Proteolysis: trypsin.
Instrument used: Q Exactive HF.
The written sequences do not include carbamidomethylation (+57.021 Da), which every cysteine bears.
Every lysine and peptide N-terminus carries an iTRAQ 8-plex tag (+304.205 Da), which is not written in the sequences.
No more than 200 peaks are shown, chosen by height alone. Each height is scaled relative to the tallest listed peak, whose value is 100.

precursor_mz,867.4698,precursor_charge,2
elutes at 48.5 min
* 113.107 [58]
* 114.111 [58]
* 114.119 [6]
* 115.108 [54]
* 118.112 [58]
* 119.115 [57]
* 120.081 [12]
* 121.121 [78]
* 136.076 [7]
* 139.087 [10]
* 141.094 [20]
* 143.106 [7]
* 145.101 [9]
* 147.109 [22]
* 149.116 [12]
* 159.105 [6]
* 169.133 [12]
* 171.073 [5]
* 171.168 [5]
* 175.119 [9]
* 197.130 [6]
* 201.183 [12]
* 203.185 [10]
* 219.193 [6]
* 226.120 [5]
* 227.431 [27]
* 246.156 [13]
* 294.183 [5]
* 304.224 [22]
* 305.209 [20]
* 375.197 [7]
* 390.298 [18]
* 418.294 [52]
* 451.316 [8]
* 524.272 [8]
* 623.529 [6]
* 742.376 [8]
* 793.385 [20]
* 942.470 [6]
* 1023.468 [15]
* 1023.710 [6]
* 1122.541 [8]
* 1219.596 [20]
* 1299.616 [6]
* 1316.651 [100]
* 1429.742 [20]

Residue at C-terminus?
Arginine, R.

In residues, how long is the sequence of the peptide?
Residues: 13.

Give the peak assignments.
175.12 y(1) +R, 246.16 y(2) +A, 375.20 y(3) +E, 793.39 y(7), 1023.47 y(9) +TE, 1122.54 y(10) +V, 1219.60 y(11) +P, 1316.65 y(12) +P, 418.29 b(1) +L, 1299.62 y(12)-17, 390.30 a(1), 169.13 int. PV-28, 197.13 int. PV, 294.18 int. PPV, 524.27 int. PPVTE, 113.11 reporter ion, 114.11 reporter ion, 114.12 reporter ion, 115.11 reporter ion, 118.11 reporter ion, 119.12 reporter ion, 121.12 reporter ion

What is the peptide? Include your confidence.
{"LPPVTEFAAEEAR": "99%"}

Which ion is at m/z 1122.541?
m/z 1122.541 corresponds to y(10), i.e. the last 10 residues (VTEFAAEEAR), charge 1+.